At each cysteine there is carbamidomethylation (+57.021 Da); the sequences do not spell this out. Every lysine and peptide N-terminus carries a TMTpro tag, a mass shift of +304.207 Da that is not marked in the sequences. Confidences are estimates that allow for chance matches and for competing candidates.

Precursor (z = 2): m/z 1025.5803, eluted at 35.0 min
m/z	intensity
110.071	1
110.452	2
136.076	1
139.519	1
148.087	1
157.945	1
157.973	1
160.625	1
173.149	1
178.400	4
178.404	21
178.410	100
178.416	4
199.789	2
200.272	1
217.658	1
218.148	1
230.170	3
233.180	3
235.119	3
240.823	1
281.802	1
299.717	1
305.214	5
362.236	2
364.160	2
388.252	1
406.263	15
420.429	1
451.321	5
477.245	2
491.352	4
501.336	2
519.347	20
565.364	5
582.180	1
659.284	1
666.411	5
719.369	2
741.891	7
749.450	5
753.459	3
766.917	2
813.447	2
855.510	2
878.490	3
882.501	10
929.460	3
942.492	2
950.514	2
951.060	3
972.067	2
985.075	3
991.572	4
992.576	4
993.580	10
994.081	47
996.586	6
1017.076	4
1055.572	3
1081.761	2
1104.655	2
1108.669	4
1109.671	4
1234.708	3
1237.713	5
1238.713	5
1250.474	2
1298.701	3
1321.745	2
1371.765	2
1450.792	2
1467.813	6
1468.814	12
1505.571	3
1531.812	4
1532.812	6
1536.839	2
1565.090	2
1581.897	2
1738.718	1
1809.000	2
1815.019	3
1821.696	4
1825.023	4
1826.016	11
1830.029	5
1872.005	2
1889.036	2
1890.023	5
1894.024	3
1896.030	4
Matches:
1) TLPHEILEM[+15.9949]TNK (99%)
Mods: oxidation on M9; Chemical formula: C78[13C]14H154N18[15N]4O27S; Theoretical neutral mass: 2049.1426 Da; Explained intensity: 30%; Peptide ends: one end was not made by the enzyme
Fragment annotation: 110.071 (Imm-H), 305.214 (whole tag), 406.263 (b(1)), 451.321 (y(1)), 491.352 (a(2)), 501.336 (b(2)-18), 519.347 (b(2)), 565.364 (y(2)), 666.411 (y(3)), 749.450 (y(4)-64), 753.459 (b(4)), 813.447 (y(4)), 878.490 (y(5)-64), 882.501 (b(5)), 942.492 (y(5)), 991.572 (y(6)-64), 992.576 (y(6)-64+i), 993.580 (precursor-64(2+)), 1055.572 (y(6)), 1104.655 (y(7)-64), 1108.669 (b(7)), 1109.671 (b(7)+i), 1237.713 (b(8)), 1238.713 (b(8)+i), 1467.813 (y(10)-64), 1531.812 (y(10)), 1532.812 (y(10)+i)

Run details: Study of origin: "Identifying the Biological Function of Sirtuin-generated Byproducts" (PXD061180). The analysed material came from Homo sapiens. Experimental condition: strain: HCT116; material: cell lysate; extract: soluble fraction after 48-58 °C heat gradient; multiplexed treatments: water control, O-acetyl-ADP-ribose, ADP-ribose, nicotinamide, NAD, AMP (1 mM each). Protease for the digest: trypsin. Acquisition details: instrument Orbitrap Fusion Lumos, fragmentation HCD.